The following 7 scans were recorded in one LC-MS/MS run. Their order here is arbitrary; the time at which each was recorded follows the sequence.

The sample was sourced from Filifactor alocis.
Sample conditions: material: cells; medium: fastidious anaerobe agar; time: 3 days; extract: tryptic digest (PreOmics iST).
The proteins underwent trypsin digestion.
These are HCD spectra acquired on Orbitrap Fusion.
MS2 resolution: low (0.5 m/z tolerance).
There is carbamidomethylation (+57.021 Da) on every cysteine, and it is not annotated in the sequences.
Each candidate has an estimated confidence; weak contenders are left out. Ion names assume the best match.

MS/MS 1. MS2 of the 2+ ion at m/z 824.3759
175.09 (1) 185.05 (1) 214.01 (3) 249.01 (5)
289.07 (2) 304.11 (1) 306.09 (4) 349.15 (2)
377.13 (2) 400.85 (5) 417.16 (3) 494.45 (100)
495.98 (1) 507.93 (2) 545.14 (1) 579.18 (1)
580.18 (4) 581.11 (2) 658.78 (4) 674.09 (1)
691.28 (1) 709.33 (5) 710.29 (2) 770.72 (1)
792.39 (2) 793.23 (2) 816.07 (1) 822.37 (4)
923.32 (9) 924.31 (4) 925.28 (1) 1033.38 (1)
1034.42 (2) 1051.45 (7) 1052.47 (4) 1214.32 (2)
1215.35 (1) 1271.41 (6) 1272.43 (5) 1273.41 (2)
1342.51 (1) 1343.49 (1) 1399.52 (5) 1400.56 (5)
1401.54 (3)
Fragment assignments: [(175.09, "y1 +R"), (417.16, "y3 +QN"), (580.18, "y4 +Y"), (709.33, "y5 +E"), (822.37, "y6 +L"), (923.32, "y7 +T"), (1271.41, "y10 +GYQ"), (1399.52, "y12 +GA"), (249.01, "b2 +TM(ox)"), (306.09, "b3 +G"), (377.13, "b4 +A"), (710.29, "y5 isotope"), (924.31, "y7 isotope"), (1272.43, "y10 isotope"), (1400.56, "y12 isotope")]
Rank 1: TM(ox)GAGYQTLEYQNR (0.99)
Recorded at 46.3 min

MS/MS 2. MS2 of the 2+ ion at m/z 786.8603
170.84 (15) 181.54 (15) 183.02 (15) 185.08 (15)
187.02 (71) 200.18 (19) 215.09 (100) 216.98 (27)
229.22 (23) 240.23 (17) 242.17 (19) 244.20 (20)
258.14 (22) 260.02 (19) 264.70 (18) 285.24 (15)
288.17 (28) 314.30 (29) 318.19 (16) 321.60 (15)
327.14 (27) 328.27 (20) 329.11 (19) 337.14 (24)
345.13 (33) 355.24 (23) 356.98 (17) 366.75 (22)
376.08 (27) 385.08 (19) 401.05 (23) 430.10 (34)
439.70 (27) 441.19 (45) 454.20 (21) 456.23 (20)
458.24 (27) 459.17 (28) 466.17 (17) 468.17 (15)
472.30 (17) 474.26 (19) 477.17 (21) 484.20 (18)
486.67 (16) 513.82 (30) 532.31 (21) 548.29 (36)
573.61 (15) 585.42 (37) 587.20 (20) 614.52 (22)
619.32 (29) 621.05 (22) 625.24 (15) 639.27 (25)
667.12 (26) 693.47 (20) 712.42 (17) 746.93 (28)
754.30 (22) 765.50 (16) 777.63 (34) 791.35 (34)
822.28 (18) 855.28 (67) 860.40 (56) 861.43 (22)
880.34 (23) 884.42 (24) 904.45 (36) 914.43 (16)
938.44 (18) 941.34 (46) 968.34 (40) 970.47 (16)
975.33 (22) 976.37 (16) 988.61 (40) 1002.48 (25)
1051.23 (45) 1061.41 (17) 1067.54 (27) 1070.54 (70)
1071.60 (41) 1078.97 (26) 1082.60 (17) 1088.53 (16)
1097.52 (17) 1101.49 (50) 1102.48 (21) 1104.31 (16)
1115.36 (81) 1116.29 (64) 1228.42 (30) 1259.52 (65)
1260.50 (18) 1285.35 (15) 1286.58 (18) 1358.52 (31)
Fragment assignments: [(639.27, "y5"), (754.30, "y6 +D"), (855.28, "y7 +T"), (968.34, "y8 +L"), (1115.36, "y9 +F"), (1228.42, "y10 +L"), (1285.35, "y11 +G"), (216.98, "b2 +TD"), (288.17, "b3 +A"), (345.13, "b4 +G"), (458.24, "b5 +L"), (327.14, "b4-H2O"), (587.20, "b6-H2O"), (260.02, "a3"), (777.63, "precursor-H2O++"), (1116.29, "y9 isotope")]
Rank 1: TDAGLFLTDTM(ox)DEK (0.99)
Recorded at 74.0 min

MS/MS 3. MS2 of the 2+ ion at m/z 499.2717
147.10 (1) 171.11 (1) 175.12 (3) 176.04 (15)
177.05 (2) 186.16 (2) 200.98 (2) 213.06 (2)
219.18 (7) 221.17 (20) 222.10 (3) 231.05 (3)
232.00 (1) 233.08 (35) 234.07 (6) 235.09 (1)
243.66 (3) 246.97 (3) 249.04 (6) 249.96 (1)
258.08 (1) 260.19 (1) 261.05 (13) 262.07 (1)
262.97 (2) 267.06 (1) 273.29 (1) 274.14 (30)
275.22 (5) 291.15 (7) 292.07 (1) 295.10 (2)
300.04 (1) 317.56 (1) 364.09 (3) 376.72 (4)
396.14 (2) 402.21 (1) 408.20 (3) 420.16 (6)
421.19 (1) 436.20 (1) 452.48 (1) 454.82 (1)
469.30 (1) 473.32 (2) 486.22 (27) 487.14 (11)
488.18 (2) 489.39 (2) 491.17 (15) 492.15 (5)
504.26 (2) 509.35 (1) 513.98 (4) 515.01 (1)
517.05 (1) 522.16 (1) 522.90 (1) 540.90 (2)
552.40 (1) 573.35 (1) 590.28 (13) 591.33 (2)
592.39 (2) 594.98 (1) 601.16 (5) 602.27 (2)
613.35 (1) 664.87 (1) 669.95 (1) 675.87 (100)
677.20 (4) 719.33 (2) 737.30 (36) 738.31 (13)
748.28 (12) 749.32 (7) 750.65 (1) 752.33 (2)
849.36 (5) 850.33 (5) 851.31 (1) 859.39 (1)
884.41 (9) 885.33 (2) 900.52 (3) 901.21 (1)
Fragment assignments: [(234.07, "y2 +SK"), (291.15, "y3 +G"), (420.16, "y4 +E"), (491.17, "y5 +A"), (590.28, "y6 +V"), (737.30, "y7 +F"), (884.41, "y8 +F"), (261.05, "b2 +LF"), (408.20, "b3 +F"), (274.14, "y3-NH3"), (719.33, "y7-H2O"), (233.08, "a2"), (421.19, "y4 isotope"), (492.15, "y5 isotope"), (591.33, "y6 isotope"), (738.31, "y7 isotope"), (885.33, "y8 isotope")]
Rank 1: LFFVAEGSK (0.99)
Recorded at 63.0 min

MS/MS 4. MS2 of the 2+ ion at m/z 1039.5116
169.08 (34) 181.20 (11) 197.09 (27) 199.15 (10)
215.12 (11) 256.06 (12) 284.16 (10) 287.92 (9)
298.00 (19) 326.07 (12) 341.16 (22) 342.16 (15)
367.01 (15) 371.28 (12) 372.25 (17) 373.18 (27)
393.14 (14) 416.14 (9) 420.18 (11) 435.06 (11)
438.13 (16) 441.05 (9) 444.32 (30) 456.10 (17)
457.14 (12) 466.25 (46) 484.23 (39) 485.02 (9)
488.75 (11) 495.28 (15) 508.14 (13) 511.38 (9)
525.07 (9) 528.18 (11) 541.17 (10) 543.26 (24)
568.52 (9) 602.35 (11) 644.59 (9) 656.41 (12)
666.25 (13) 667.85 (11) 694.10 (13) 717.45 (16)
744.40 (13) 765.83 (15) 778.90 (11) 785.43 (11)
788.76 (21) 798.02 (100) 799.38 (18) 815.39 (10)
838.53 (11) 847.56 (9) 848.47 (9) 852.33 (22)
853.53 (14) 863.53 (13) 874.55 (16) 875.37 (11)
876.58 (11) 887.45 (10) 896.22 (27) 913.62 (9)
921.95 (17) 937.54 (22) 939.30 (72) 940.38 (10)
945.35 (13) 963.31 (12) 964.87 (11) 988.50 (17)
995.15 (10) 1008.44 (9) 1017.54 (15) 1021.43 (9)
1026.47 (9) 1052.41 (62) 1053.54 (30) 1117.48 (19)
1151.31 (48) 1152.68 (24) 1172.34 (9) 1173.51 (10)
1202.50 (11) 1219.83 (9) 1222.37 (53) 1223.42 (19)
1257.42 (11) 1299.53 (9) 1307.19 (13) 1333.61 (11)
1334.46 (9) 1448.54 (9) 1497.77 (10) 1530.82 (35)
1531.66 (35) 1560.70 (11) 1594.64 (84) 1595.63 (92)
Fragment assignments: [(393.14, "y3 +M(ox)VK"), (508.14, "y4 +D"), (666.25, "y6 +SA"), (852.33, "y8 +AD"), (939.30, "y9 +S"), (1052.41, "y10 +L"), (1151.31, "y11 +V"), (1222.37, "y12 +A"), (1497.77, "y14 +FQ"), (1594.64, "y15 +P"), (798.02, "y15++"), (847.56, "y16++ +V"), (287.92, "b3 +EGT"), (484.23, "b5 +PV"), (1026.47, "b10"), (169.08, "b2-H2O"), (367.01, "b4-H2O"), (466.25, "b5-H2O"), (1008.44, "b10-H2O"), (456.10, "a5"), (853.53, "y8 isotope"), (940.38, "y9 isotope"), (1053.54, "y10 isotope"), (1223.42, "y12 isotope"), (1595.63, "y15 isotope")]
Rank 1: EGTPVPFQAVLSADSADM(ox)VK (0.99)
Recorded at 88.7 min

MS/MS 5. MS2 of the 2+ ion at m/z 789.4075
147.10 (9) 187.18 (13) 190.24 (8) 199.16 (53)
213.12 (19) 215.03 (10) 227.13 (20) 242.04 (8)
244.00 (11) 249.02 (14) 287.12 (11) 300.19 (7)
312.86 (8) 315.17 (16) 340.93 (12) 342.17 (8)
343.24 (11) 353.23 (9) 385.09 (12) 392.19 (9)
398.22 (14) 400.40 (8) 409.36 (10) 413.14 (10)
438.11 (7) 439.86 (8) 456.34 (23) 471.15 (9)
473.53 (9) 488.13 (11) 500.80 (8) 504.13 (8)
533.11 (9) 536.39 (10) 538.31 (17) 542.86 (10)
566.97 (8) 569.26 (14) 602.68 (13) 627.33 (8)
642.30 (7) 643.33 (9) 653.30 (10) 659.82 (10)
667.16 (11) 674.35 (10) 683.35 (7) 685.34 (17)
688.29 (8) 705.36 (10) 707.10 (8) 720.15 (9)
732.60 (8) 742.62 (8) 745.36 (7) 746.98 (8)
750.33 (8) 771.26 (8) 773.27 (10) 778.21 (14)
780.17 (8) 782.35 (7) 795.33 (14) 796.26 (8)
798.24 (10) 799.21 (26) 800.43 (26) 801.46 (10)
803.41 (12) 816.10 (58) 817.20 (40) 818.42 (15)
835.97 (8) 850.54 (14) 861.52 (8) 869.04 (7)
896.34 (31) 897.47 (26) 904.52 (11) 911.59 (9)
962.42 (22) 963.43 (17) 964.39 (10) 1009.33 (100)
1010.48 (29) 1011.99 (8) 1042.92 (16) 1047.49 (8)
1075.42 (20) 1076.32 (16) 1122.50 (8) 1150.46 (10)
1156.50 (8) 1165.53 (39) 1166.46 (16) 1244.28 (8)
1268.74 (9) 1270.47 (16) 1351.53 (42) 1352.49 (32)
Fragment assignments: [(147.10, "y1 +K"), (538.31, "y4 +EFD"), (667.16, "y5 +E"), (795.33, "y6 +Q"), (896.34, "y7 +T"), (1009.33, "y8 +I"), (1165.53, "y10 +GV"), (1351.53, "y12 +DA"), (227.13, "b2 +LL"), (342.17, "b3 +D"), (413.14, "b4 +A"), (569.26, "b6 +GV"), (911.59, "b9 +ITQ"), (199.16, "a2"), (796.26, "y6 isotope"), (1010.48, "y8 isotope"), (1166.46, "y10 isotope"), (1352.49, "y12 isotope")]
Rank 1: LLDAGVITQEEFDK (0.99)
Recorded at 78.7 min

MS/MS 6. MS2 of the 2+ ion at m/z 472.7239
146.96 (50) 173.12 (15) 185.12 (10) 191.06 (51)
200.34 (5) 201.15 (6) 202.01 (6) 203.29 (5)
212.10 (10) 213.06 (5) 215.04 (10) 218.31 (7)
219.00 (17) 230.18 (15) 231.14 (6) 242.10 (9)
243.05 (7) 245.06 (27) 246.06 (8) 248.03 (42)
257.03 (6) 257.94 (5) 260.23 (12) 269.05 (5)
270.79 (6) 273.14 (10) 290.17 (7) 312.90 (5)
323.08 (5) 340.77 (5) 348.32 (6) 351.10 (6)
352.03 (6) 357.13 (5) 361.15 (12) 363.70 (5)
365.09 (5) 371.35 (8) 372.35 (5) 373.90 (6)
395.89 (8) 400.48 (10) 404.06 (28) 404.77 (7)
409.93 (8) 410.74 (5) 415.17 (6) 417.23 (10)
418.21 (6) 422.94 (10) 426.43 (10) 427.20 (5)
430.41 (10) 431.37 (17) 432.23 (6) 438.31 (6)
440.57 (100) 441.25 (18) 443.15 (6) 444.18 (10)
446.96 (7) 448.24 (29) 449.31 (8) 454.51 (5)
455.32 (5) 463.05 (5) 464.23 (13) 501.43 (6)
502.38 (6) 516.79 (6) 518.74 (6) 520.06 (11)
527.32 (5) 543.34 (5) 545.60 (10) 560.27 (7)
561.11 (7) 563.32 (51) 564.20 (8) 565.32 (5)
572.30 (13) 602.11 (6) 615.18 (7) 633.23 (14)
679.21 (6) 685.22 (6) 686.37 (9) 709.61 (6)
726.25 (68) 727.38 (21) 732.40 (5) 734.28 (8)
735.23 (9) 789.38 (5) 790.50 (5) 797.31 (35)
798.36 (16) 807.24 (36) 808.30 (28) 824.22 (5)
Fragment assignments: [(146.96, "y1 +K"), (248.03, "y2 +T"), (361.15, "y3 +L"), (448.24, "y4 +S"), (563.32, "y5 +D"), (726.25, "y6 +Y"), (797.31, "y7 +A"), (219.00, "b2 +M(ox)A"), (679.21, "b6-H2O"), (191.06, "a2"), (449.31, "y4 isotope"), (564.20, "y5 isotope"), (727.38, "y6 isotope"), (798.36, "y7 isotope")]
Rank 1: M(ox)AYDSLTK (0.99)
Recorded at 36.6 min

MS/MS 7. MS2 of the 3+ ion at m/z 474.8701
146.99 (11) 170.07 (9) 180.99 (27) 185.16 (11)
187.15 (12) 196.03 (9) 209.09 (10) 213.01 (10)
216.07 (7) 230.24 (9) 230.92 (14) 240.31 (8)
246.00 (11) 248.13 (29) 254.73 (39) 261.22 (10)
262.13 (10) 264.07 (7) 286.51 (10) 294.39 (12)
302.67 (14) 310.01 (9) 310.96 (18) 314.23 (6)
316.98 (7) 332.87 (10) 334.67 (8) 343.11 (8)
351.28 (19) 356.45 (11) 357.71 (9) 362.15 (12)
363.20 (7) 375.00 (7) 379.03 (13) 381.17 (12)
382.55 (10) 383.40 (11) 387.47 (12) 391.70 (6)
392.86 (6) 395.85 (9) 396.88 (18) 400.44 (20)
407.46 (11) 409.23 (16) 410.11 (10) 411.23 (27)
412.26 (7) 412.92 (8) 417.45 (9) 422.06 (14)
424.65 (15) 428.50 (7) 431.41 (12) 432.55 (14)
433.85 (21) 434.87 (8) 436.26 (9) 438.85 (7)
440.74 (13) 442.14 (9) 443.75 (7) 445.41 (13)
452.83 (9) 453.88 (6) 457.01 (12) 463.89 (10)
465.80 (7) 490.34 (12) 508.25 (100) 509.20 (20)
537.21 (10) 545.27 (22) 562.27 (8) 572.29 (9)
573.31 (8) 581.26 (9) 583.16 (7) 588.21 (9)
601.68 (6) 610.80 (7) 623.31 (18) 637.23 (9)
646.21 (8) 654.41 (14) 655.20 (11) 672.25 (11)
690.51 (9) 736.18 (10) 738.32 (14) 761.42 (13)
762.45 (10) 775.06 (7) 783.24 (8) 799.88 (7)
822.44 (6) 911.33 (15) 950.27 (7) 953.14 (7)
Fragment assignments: [(248.13, "y2 +TK"), (411.23, "y3 +Y"), (508.25, "y4 +P"), (254.73, "y4++"), (623.31, "y5 +D"), (738.32, "y6 +D"), (581.26, "y10++"), (343.11, "b6++"), (588.21, "b10++"), (783.24, "b7-NH3"), (391.70, "b7-H2O++"), (412.26, "y3 isotope"), (509.20, "y4 isotope")]
Rank 1: NM(ox)AHTNDDPYTK (0.99)
Recorded at 21.4 min